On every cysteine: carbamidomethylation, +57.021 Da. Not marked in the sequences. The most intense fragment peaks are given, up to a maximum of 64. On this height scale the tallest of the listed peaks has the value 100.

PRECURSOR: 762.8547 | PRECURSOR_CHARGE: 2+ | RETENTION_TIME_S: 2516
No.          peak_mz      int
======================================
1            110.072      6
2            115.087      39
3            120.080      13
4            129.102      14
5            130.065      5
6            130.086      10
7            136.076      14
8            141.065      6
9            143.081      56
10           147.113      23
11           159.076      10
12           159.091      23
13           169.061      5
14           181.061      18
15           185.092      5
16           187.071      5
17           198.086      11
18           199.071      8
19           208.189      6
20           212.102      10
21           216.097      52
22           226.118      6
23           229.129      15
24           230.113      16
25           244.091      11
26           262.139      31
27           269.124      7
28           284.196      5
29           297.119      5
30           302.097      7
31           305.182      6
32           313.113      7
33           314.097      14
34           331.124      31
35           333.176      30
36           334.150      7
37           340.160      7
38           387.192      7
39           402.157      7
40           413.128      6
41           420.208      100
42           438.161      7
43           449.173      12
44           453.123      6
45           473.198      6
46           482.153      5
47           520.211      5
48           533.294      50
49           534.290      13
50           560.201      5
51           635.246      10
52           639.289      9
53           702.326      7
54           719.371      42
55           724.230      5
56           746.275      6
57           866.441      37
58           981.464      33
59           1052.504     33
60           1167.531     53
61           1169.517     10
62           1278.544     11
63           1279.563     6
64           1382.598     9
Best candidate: AASQDADFWLSADK (confidence 0.99)
PTMs: none
Monoisotopic mass: 1523.6892 Da
Precursor mass error: +3.7 ppm
Share of listed intensity explained: 74%
Residues the ladder does not order: none
Assigned peaks:
115.087,a2+
120.080,immonium F
129.102,y1-H2O+
130.086,y1-NH3+
141.065,int(AS-H2O)
143.081,b2+
147.113,y1+
159.076,int(AS)
159.091,immonium W
187.071,int(DA)
198.086,int(SQ-H2O)
212.102,b3-H2O+
216.097,int(SQ)
230.113,b3+
244.091,int(QD)
262.139,y2+
302.097,int(DAD)
313.113,int(SQD-H2O)
331.124,int(SQD)
333.176,y3+
340.160,b4-H2O+
420.208,y4+
473.198,b5+
533.294,y5+
639.289,y11-H2O++
719.371,y6+
866.441,y7+
981.464,y8+
1052.504,y9+
1167.531,y10+

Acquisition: Protease for the digest: trypsin. The mass spectrometer used was Q Exactive, with HCD as the fragmentation method.